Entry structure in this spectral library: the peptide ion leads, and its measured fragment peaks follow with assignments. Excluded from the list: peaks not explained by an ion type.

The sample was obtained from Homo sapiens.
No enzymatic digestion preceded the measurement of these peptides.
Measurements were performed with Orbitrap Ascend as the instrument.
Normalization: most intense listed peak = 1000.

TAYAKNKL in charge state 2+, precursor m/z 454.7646
'136.076' '301' = Y immonium
'145.097' '438' = a2+
'173.092' '112' = b2+
'200.140' '47' = internal AK
'207.113' '80' = internal AY-CO
'235.108' '25' = internal AY
'243.146' '33' = internal KN
'260.197' '28' = y2+
'336.156' '52' = b3+
'371.238' '33' = internal KNK
'374.241' '87' = y3+
'404.242' '55' = y7++
'442.278' '70' = internal AKNK
'445.756' '26' = prec-H2O++
'446.247' '52' = prec-NH3++
'477.247' '65' = internal YAKN
'502.334' '122' = y4+
'573.372' '224' = y5+
'719.405' '30' = y6-NH3+
'736.436' '1000' = y6+
'807.472' '38' = y7+
Chance of being right: 99%

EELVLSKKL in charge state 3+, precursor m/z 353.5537
'132.102' '182' = y1+
'260.197' '344' = y2+
'456.301' '123' = y8-H2O++
'475.325' '683' = y4+
'588.411' '1000' = y5+
'687.477' '231' = y6+
Chance of being right: 99%

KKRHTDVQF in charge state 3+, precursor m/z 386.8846
'110.071' '90' = H immonium
'120.081' '1000' = F immonium
'129.102' '149' = b2++
'166.086' '478' = y1+
'277.118' '203' = y2-NH3+
'488.277' '71' = b8-H2O++
'748.420' '248' = b6-H2O+
'766.434' '774' = b6+
'847.491' '323' = b7-H2O+
'848.480' '139' = b7-NH3+
'976.532' '358' = b8-NH3+
'993.559' '495' = b8+
Chance of being right: 99%

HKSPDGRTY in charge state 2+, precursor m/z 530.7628
'110.071' '105' = H immonium
'248.151' '64' = b2-H2O+
'266.161' '131' = b2+
'353.194' '35' = b3+
'496.252' '113' = y4+
'565.275' '16' = b5+
'708.331' '155' = y6+
'777.353' '22' = y7-H2O+
'795.364' '475' = y7+
'905.448' '14' = y8-H2O+
'923.460' '152' = y8+
'1060.515' '1000' = prec+
Chance of being right: 99%